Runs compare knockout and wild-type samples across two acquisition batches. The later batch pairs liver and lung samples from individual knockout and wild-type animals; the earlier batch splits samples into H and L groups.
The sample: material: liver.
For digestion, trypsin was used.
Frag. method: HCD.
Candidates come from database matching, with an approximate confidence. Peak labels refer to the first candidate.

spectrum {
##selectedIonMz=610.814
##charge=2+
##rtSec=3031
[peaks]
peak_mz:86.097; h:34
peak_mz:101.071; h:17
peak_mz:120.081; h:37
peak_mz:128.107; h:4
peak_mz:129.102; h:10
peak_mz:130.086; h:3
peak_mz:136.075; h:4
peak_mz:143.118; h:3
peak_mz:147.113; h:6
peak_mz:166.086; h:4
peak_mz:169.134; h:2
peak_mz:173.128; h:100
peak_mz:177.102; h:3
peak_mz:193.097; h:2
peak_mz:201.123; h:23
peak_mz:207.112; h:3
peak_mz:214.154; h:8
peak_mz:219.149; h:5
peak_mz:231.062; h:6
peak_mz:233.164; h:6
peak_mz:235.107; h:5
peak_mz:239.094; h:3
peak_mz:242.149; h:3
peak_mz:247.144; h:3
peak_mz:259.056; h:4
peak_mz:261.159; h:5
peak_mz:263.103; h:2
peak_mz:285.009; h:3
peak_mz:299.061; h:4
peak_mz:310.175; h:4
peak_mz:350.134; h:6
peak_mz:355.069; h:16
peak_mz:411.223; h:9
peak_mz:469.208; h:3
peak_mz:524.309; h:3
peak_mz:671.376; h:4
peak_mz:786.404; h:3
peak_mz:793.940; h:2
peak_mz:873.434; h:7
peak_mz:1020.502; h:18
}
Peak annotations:
147.113: y1 +K
310.175: y2 +Y
411.223: y3 +T
524.309: y4 +L
671.376: y5 +F
786.404: y6 +D
873.434: y7 +S
1020.502: y8 +F
201.123: b2 +TV
129.102: y1-H2O
130.086: y1-NH3
173.128: a2
207.112: int FS-CO
219.149: int VF-CO
233.164: int FL-CO
235.107: int FS
247.144: int VF
261.159: int FL
263.103: int DF
350.134: int FSD
86.097: immonium L/I
120.081: immonium F
136.075: immonium Y
Best hit: TVFSDFLTYK
Match confidence: 99%
Other possibilities: -
Chemical formula: C59H85N11O17; Matched intensity: 78%; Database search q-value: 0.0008; Precursor neutral mass: 1219.613 Da; Residues whose order the peaks leave open: T1-V2